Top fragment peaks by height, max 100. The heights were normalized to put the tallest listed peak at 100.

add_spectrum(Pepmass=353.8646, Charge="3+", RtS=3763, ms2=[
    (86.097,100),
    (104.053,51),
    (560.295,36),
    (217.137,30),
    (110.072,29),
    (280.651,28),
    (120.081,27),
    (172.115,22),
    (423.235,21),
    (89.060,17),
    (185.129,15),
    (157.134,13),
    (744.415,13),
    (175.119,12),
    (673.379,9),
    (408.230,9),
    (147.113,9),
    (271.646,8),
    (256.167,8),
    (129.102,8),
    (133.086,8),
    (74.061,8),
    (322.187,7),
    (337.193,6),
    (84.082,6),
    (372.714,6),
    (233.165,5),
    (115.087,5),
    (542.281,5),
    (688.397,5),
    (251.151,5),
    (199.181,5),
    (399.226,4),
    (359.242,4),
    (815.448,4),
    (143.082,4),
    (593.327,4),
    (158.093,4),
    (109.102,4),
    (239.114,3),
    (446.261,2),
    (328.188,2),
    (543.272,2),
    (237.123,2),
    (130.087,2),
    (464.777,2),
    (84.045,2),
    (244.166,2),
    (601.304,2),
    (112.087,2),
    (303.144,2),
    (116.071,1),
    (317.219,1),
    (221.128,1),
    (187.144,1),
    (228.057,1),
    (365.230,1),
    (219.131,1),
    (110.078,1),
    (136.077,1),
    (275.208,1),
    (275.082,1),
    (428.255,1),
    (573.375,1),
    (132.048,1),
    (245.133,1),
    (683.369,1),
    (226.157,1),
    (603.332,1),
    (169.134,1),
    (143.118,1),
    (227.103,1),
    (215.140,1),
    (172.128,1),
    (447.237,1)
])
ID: MLAAIHTFR
Confidence in the match: secure, 99%
Mods: none | Chemical formula: C48H78N14O11S | Precursor error: +2.3 ppm | Bonds covered: 8 of 8 | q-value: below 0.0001 | Species: Mus musculus | Neutral mass: 1058.572 Da | Order not fixed by the main ion series: none
Fragment annotation: 74.061 imm T | 86.097 imm L/I | 104.053 imm M | 110.072 imm H | 112.087 imm R-NH3 | 115.087 internal AA-CO | 120.081 imm F | 143.082 internal AA | 157.134 internal LA-CO | 158.093 y1-NH3 | 175.119 y1 | 185.129 internal LA | 217.137 a2 | 239.114 internal HT | 245.133 b2 | 251.151 internal IH | 256.167 internal LAA | 271.646 y4-H2O++ | 280.651 y4++ | 322.187 y2 | 328.188 y5-H2O++ | 337.193 y5++ | 372.714 y6++ | 399.226 y7-H2O++ | 408.230 y7++ | 423.235 y3 | 464.777 y8++ | 542.281 y4-H2O | 543.272 y4-NH3 | 560.295 y4 | 673.379 y5 | 744.415 y6 | 815.448 y7

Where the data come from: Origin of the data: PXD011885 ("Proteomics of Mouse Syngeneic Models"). In terms of species, the sample is from Mus musculus. The digestion used trypsin. Setup: Q Exactive, HCD.